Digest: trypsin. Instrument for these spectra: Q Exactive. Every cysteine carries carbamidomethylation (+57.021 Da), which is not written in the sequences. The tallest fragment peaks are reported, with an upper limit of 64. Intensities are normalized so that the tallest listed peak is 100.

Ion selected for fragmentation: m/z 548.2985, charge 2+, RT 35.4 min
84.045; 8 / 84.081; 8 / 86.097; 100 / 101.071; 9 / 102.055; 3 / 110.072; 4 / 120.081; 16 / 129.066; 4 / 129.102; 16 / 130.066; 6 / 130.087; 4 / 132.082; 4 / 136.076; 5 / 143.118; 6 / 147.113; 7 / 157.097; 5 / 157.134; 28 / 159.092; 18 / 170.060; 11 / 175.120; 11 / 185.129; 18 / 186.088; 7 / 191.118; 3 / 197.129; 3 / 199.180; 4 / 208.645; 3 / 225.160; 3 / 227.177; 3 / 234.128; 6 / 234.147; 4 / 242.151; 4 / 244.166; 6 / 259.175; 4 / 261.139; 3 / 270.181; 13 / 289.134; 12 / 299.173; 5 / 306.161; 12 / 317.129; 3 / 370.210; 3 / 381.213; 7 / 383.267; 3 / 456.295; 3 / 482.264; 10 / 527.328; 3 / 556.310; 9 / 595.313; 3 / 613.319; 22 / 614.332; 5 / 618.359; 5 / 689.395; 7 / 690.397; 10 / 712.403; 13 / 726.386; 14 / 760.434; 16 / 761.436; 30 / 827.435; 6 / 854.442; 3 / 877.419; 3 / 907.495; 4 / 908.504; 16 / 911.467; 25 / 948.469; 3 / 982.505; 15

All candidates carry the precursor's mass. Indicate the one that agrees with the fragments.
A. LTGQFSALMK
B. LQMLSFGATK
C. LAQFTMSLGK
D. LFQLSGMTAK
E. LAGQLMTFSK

E, which is LAGQLMTFSK. Matching the b and y ions to the spectrum gives 2 for A, 4 for B, 4 for C, 2 for D and 12 for E.

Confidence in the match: firm
Labelled peaks: {"imm. L/I": 86.10, "a2+": 157.13, "y8+": 911.47, "b2+": 185.13, "imm. F": 120.08, "y1-H2O+": 129.10, "y9+": 982.51, "y6+": 726.39, "y4+": 482.26, "imm. Q": 101.07, "imm. Q-NH3": 84.05, "imm. K-NH3": 84.08, "int(GQ)": 186.09, "y1+": 147.11, "y3+": 381.21, "b6+": 614.33, "int(GQL)": 299.17, "y2+": 234.15, "b3+": 242.15, "y1-NH3+": 130.09, "int(AG)": 129.07, "b4+": 370.21, "y7+": 854.44}
Probable co-eluting peptide: GVLDNAAPLAR/2 at m/z 548.81, with b2+ 157.10, y1+ 175.12, b3+ 270.18, y4+ 456.30, y5+ 527.33, y8+ 827.44